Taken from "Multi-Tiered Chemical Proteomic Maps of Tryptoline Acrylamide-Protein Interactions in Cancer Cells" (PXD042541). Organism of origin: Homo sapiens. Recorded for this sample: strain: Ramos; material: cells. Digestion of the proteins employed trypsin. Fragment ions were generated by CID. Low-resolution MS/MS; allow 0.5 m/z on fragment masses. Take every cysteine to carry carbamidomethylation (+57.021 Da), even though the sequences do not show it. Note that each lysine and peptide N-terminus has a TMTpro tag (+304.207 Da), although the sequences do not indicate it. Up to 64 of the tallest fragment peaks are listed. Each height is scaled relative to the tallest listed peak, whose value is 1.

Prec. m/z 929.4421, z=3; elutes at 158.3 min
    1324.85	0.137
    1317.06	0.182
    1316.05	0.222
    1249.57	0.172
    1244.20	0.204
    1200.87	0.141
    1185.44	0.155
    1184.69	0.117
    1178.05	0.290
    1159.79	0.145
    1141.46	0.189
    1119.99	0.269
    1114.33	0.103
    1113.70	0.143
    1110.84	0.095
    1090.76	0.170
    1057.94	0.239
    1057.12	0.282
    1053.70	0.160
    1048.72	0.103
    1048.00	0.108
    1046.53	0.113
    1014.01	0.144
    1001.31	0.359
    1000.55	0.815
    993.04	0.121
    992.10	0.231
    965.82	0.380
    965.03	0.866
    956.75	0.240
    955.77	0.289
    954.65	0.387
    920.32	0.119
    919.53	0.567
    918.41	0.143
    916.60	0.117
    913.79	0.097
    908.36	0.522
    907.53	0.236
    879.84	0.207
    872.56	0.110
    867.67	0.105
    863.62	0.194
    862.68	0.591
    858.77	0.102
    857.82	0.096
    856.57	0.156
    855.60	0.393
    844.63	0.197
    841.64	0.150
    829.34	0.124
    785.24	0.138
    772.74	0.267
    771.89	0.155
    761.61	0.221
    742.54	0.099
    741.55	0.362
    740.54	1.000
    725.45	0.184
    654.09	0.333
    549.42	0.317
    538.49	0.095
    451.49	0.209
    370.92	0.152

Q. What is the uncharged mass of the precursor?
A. 2785.304 Da, obtained as 3 × (m/z − 1.00728).

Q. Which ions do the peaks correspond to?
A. 740.54 is y6, 370.92 is y6++, 855.60 is y7, 954.65 is y8, 1053.70 is y9, 1200.87 is y10, 1119.99 is y19++, 549.42 is b2, 761.61 is b4, 862.68 is b5, 1090.76 is b7, 1324.85 is b9, 867.67 is b12++, 1141.46 is b17++, 1184.69 is b18++, 1110.84 is y19-H2O++, 858.77 is b12-H2O++, 908.36 is b13-H2O++, 785.24 is b11-H2O++ or y20+++, 741.55 is y6 isotope, 856.57 is y7 isotope, 863.62 is b5 isotope, 955.77 is y8 isotope

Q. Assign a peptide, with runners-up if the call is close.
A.
1) EDPDTPMSFFDFVVDPHSFPR, probability 99%

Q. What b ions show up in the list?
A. b2, b4, b5, b7, b9, b12, b17 and b18.

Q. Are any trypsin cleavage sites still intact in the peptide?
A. None present.